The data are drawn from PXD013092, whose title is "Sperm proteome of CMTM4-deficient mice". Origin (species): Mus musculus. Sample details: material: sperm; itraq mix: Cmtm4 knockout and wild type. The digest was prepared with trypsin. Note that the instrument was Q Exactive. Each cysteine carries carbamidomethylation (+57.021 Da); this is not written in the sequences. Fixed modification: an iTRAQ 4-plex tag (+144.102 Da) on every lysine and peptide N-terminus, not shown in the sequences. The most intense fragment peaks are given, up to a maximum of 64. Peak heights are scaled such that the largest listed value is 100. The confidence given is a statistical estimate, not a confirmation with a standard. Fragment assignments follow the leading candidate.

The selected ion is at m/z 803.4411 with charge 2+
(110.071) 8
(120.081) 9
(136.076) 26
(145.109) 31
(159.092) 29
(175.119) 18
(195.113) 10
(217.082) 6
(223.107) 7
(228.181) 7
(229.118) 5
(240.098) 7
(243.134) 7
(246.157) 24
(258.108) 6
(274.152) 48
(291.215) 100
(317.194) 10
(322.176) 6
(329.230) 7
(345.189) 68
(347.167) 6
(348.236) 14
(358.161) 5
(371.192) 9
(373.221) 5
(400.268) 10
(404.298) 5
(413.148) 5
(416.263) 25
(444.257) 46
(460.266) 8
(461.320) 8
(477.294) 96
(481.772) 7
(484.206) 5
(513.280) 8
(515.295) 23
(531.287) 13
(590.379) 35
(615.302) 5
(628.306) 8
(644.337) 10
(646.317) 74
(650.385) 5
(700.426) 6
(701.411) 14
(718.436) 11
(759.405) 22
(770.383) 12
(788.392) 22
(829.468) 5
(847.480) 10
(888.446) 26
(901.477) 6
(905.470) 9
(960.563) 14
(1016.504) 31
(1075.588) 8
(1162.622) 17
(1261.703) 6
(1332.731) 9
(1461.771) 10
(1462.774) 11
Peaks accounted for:
mz,ion
291.215,y1+
477.294,y2+
590.379,y3+
718.436,y4+
847.480,y5+
960.563,y6+
1075.588,y7+
1162.622,y8+
1332.731,y10+
274.152,b1+
345.189,b2+
444.257,b3+
531.287,b4+
646.317,b5+
759.405,b6+
888.446,b7+
1016.504,b8+
460.266,y2-NH3+
700.426,y4-H2O+
701.411,y4-NH3+
829.468,y5-H2O+
513.280,b4-H2O+
628.306,b5-H2O+
246.157,a1+
317.194,a2+
416.263,a3+
229.118,internal DL
240.098,internal EQ-H2O
243.134,internal LE
258.108,internal EQ
358.161,internal DLE
371.192,internal LEQ
159.092,Imm-W
145.109,cleaved tag
Putative peptide: EAVSDLEQLWK
Probability: 0.99
Also possible: none
Elemental formula: C67[13C]6H116N16[15N]2O22
Calculated monoisotopic mass: 1604.8654 Da
Precursor mass error: +1.4 ppm
Share of listed intensity explained: 74%
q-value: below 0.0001
Observed mass: 1604.868 Da
Residues the ladder does not order: none